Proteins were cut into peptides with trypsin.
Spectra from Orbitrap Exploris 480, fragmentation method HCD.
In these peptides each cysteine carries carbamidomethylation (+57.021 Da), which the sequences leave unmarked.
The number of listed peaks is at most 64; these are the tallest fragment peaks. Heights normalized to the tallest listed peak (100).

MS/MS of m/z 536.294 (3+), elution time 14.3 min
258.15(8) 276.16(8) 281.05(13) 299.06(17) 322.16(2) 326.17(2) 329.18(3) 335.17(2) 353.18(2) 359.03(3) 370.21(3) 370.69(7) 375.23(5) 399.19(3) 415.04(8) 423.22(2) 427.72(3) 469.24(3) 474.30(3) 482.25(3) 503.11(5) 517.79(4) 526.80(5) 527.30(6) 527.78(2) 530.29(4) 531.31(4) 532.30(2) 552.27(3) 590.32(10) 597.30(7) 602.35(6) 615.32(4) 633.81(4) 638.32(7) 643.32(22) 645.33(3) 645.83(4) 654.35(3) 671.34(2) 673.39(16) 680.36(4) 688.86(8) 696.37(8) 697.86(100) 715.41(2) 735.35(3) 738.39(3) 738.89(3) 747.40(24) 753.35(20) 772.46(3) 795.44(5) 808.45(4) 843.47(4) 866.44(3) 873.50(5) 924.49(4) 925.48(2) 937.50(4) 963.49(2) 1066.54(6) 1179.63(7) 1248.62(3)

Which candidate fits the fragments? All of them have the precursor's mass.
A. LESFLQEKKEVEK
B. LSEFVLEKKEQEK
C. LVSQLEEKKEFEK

Candidate C, LVSQLEEKKEFEK. Ion matches (b and y): 4 for A, 2 for B and 11 for C.

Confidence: high, 99%
Annotation: 276.16 y2 | 423.22 y3 | 552.27 y4 | 680.36 y5 | 937.50 y7 | 1066.54 y8 | 1179.63 y9 | 590.32 y9(2+) | 654.35 y10(2+) | 697.86 y11(2+) | 747.40 y12(2+) | 258.15 y2-H2O | 645.83 y10-NH3(2+) | 688.86 y11-H2O(2+) | 738.39 y12-H2O(2+) | 530.29 precursor-H2O(3+) | 329.18 internal SQL | 738.89 y12-H2O(2+) 13C
Apparently also in the isolation window: SVRDGQPLDTYQAR/3 at m/z 535.94, with 638.32 y5 | 643.32 b6 | 753.35 y6 | 866.44 y7 | 963.49 y8